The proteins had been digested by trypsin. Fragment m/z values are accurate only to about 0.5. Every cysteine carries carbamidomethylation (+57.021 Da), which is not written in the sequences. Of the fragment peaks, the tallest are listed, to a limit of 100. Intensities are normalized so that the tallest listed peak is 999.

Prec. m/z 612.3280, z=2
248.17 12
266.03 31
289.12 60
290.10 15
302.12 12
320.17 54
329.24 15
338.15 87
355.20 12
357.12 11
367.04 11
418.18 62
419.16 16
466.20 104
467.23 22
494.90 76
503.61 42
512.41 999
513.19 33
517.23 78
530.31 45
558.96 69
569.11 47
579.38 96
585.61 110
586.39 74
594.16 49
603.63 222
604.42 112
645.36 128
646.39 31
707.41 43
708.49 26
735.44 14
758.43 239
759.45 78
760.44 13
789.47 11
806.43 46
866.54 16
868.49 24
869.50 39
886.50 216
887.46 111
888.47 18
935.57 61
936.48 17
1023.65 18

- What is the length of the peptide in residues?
  10 amino acid residues.

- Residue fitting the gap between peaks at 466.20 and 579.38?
  The residue matching the gap of 113.18 is leucine or isoleucine (L/I), residue mass 113.08.

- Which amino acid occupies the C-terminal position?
  Arginine, R.

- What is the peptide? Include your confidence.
  SLHQLQVENR (firm)

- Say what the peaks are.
  * 512.41 = y8^2
* 758.43 = y6
* 603.63 = precursor-H2O^2
* 886.50 = y7
* 645.36 = y5
* 887.46 = y7 M+1
* 466.20 = b4
* 579.38 = b5
* 338.15 = b3
* 759.45 = y6 M+1
* 517.23 = y4
* 418.18 = y3
* 935.57 = b8
* 289.12 = y2
* 320.17 = b3-H2O
* 806.43 = b7
* 707.41 = b6
* 869.50 = y7-NH3
* 646.39 = y5 M+1
* 708.49 = b6 M+1
* 868.49 = y7-H2O
* 467.23 = b4 M+1
* 936.48 = b8 M+1
* 419.16 = y3 M+1

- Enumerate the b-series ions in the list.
  b3, b4, b5, b6, b7 and b8.

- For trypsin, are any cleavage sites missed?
  No site was missed.

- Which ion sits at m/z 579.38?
  Ion b5 is the peak at m/z 579.38: the first 5 residues (SLHQL), charge 1+.